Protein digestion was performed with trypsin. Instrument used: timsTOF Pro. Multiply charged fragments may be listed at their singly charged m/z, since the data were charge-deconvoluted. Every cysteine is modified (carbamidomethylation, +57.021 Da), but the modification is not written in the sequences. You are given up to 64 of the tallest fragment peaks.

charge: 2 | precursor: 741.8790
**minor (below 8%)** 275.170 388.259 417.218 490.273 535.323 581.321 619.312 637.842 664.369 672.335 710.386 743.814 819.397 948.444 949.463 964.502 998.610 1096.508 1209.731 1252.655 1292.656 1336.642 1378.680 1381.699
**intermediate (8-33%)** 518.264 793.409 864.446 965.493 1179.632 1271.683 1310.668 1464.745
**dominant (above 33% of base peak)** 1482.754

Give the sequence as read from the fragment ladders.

A neutral mass of 1481.743 Da follows from the precursor at m/z 741.8790 with charge 2+.

In the y series, reading runs from the C-terminus and begins at water plus a proton (19.018):
y2 275.170: +256.152 = a gap (could be K + Q, in either order)
y3 388.259: +113.089 = L/I
y4 535.323: +147.064 = F
y5 664.369: +129.046 = E
y6 793.409: +129.040 = E
y7 864.446: +71.037 = A
y8 965.493: +101.047 = T
y 1179.632: +214.139 = a gap (could be L/I + T, in either order)
y 1310.668: +131.036 = M
y 1381.699: +71.031 = A
Gap between the last y ion and the whole peptide (MH+): 101.05 = T

Reading from the N-terminal end, the b series starts at a proton (1.007):
b 518.264: +517.257 = a gap, not read here
b 619.312: +101.048 = T
b 819.397: +200.085 = a gap (could be A + E, in either order)
b 948.444: +129.047 = E
b 1336.642: +388.198 = a gap, not read here
From the last b ion to the whole peptide (MH+, less water): 128.10 = K

Given the precursor mass, the b ion at 1336.642 and the y ion at 275.170 break bonds that are 128.05 apart: Q

Reading, N- to C-terminus: TAM<214.139>TAEEFLQK (unresolved stretches are given as masses). Each L may be isoleucine.

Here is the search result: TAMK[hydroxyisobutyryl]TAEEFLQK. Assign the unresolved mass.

214.139 = K[hydroxyisobutyryl] (calculated 214.132)
Whole peptide: calculated 1481.744 Da, measured 1481.743.

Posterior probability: 90%
Peak assignments:
275.170,y2
388.259,y3
417.218,internal AMK[hydroxyisobutyryl]
490.273,a4
518.264,b4
535.323,y4
581.321,y9-18(2+)
619.312,b5
664.369,y5
672.335,b6-18
793.409,y6
819.397,b7
864.446,y7
948.444,b8
965.493,y8
1179.632,y9
1292.656,y10-18
1310.668,y10
1336.642,b11
1381.699,y11
1482.754,parent